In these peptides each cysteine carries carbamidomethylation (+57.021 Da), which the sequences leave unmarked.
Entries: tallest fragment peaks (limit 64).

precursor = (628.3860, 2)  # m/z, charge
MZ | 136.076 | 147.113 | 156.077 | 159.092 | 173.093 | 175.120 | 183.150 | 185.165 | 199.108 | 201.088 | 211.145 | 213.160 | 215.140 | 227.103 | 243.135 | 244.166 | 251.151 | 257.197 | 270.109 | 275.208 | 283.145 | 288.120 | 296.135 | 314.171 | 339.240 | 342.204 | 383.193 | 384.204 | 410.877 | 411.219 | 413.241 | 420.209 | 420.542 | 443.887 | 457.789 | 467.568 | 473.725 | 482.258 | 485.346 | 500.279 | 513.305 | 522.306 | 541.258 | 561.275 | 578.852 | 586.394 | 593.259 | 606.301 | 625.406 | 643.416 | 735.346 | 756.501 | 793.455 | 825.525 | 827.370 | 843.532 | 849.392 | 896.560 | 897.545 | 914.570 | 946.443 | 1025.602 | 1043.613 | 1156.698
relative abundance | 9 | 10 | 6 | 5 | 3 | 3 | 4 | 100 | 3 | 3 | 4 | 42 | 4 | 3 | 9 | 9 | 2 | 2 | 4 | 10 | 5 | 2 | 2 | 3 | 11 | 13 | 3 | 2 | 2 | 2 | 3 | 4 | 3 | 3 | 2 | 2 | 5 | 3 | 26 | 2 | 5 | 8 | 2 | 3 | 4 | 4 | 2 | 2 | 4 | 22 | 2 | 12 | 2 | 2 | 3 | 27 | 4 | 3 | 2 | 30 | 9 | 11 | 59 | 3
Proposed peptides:
* VIEASLGTPIKK	almost certain
Modifications: none
Calculated mass: 1254.7547 Da
Matched intensity: 82%
Backbone bonds with an ion: 10 of 11
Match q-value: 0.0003
From protein: PseI/NeuA/B-like domain-containing protein (101744099, A0A8R2AUF9)
Location: 266-277
Taxon: Bombyx mori
Precursor neutral mass: 1254.757 Da
Stretches of unproven order: P9-I10
Peak labels:
185.165,a2
1043.613,y10
213.160,b2
914.570,y9
843.532,y8
485.346,y4
643.416,y6
342.204,b3
756.501,y7
339.240,PIK internal
1025.602,y10-H2O
275.208,y2
147.113,y1
243.135,IE internal
522.306,y10 2+
513.305,y10-H2O 2+
578.852,y11 2+
215.140,IE-CO internal
211.145,PI internal
586.394,y5
183.150,PI-CO internal
270.109,EAS-H2O internal
625.406,y6-H2O
482.258,b5-H2O
1156.698,y11
314.171,IEA internal
896.560,y9-H2O
199.108,TP internal
173.093,EA-CO internal
413.241,b4
201.088,EA internal
288.120,EAS internal
825.525,y8-H2O
897.545,y9-NH3
257.197,y2-H2O
457.789,y9 2+
Probable second peptide in the scan: YFPNECVATR, 2+, precursor 628.79. Ions: y1 175.120, y5 606.301, y6 735.346, y7 849.392, y8 946.443

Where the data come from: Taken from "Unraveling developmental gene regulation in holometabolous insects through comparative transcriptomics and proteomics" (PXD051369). Sample origin: Bombyx mori. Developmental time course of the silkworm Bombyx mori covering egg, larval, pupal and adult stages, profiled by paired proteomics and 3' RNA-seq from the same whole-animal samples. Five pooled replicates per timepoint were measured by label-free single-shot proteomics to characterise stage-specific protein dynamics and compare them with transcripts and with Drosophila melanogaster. The protease here was trypsin. Fragment spectra were generated by HCD and measured on Orbitrap Exploris 480.